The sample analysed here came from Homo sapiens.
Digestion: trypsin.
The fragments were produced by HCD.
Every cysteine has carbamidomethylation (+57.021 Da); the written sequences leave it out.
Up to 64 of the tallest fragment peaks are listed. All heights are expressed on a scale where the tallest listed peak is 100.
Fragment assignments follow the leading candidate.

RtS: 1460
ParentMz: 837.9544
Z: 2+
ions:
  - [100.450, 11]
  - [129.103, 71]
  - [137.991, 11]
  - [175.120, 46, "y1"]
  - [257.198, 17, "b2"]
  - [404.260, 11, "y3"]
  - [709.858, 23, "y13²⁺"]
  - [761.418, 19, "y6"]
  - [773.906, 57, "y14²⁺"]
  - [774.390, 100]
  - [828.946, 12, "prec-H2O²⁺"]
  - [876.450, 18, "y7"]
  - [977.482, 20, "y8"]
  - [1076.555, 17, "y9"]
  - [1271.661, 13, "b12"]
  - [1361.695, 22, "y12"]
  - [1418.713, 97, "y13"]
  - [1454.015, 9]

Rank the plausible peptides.
* KKGPSTVTDLEDTKR (near certain, 99%)

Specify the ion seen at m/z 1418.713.
m/z 1418.713 is assigned as y13, that is, the last 13 residues (GPSTVTDLEDTKR), charge 1+.

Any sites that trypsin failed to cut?
3 skipped, after K1, K2 and K14.